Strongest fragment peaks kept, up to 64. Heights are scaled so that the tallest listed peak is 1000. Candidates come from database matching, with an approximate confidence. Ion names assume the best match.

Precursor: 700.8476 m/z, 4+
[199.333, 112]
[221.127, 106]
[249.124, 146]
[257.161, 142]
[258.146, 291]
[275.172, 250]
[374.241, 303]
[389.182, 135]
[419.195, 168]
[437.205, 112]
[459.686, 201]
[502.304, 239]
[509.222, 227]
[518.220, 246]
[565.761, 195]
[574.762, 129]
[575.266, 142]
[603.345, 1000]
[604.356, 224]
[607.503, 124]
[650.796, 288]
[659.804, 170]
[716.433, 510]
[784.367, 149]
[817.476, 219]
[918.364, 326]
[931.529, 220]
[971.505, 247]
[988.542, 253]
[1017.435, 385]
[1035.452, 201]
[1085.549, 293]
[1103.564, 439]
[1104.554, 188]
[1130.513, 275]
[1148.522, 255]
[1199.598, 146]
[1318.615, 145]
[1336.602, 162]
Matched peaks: y2 at 275.172, y3 at 374.241, y4 at 502.304, y5 at 603.345, y6 at 716.433, y7 at 817.476, y8 at 931.529, y9 at 988.542, y10 at 1103.564, b9 at 1035.452, b9^2 at 518.220, b10 at 1148.522, b10^2 at 574.762, b12 at 1336.602, y2-18 at 257.161, y2-17 at 258.146, y9-17 at 971.505, y10-18 at 1085.549, b8-18 at 918.364, b8-18^2 at 459.686, b9-18 at 1017.435, b9-18^2 at 509.222, b10-18 at 1130.513, b10-18^2 at 565.761, b12-18 at 1318.615, b12-18^2 at 659.804, internal-TF-28 at 221.127, internal-TF at 249.124, internal-STFT at 437.205, b10^2 13C at 575.266
Proposed peptides:
1. ETTM[Oxidation]DGREVLSTFTLDGNTLTQVQK | 99%
Modifications: oxidation on M4 | Monoisotopic mass: 2799.3597 Da | Backbone bonds with an ion: 12 of 24 | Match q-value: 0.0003 | Source protein: FABP6 (RvY_12500-1, A0A1D1VQ60) | Organism: Ramazzottius varieornatus | Neutral mass: 2799.361 Da | Order taken from the database: E1-V9, S11-T12, F13-L15, Q24-K25

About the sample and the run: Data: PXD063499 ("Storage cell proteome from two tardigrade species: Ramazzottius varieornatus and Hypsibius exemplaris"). The study's record names Ramazzottius varieornatus and Hypsibius exemplaris. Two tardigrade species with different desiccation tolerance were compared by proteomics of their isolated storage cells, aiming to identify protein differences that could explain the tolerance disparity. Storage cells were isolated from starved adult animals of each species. The sample: material: storage cells; treatment: starved 48 h. Protein digestion was performed with trypsin. Fragmentation by HCD; spectra measured on Orbitrap Exploris 480.